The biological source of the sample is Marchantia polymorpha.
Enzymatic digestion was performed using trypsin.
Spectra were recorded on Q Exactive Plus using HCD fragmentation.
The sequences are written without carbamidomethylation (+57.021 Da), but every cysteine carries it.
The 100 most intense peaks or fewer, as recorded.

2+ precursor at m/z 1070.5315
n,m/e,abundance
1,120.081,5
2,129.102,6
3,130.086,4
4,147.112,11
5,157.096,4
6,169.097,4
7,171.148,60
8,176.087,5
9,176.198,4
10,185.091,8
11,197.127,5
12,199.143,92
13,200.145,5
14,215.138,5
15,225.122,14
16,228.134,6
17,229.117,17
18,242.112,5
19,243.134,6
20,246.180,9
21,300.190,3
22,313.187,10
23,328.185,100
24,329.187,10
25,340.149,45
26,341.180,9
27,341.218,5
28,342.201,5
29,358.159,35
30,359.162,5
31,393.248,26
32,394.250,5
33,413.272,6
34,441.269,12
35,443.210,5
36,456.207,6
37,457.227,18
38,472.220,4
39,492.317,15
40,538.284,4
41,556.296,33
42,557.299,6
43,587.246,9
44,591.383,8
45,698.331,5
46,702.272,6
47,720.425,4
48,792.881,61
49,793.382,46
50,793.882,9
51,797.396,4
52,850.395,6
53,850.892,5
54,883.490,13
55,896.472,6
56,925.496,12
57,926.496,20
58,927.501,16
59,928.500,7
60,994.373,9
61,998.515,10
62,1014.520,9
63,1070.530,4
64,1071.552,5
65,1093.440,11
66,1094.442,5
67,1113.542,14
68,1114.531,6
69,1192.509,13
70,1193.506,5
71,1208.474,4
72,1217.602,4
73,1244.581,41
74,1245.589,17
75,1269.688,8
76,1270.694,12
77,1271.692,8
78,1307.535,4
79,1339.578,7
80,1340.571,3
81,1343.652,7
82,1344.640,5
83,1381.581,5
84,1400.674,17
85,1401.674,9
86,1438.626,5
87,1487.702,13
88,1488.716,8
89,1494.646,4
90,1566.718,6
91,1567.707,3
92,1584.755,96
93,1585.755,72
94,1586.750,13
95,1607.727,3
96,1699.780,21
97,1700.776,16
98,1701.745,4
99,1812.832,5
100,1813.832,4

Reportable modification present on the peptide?
No modification to report.

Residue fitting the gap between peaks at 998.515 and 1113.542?
The peaks are 115.027 apart, matching aspartate (D) with residue mass 115.027.

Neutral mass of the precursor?
2139.048 Da, obtained as 2 × (m/z − 1.00728).

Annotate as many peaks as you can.
147.112 (y1 +K), 246.180 (y2 +V), 393.248 (y3 +F), 492.317 (y4 +V), 591.383 (y5 +V), 720.425 (y6 +E), 883.490 (y7 +Y), 998.515 (y8 +D), 1113.542 (y9 +D), 1244.581 (y10 +M), 1343.652 (y11 +V), 1400.674 (y12 +G), 1487.702 (y13 +S), 1584.755 (y14 +P), 792.881 (y14 2+), 1699.780 (y15 +D), 850.395 (y15 2+), 199.143 (b2 +VV), 328.185 (b3 +E), 441.269 (b4 +L), 556.296 (b5 +D), 797.396 (b8 +PSG), 896.472 (b9 +V), 129.102 (y1-H2O), 130.086 (y1-NH3), 538.284 (b5-H2O), 171.148 (a2), 300.190 (a3), 413.272 (a4), 1070.530 (precursor 2+), 157.096 (int. GV), 185.091 (int. PS), 215.138 (int. EL-CO), 225.122 (int. EL-H2O), 229.117 (int. VE), 242.112 (int. PSG), 243.134 (int. EL), 340.149 (int. ELD-H2O), 341.180 (int. PSGV), 342.201 (int. VEL), 358.159 (int. ELD), 457.227 (int. VELD), 472.220 (int. PSGVM), 587.246 (int. PSGVMD), 120.081 (immonium F), 200.145 (b2 isotope), 329.187 (b3 isotope), 359.162 (int. ELD isotope), 394.250 (y3 isotope), 557.299 (b5 isotope), 793.382 (y14 2+ isotope), 793.882 (y14 2+ 2nd isotope), 850.892 (y15 2+ isotope), 1245.589 (y10 isotope), 1401.674 (y12 isotope), 1488.716 (y13 isotope), 1585.755 (y14 isotope), 1586.750 (y14 2nd isotope), 1700.776 (y15 isotope)

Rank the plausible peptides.
#1 VVELDPSGVMDDYEVVFVK, almost certain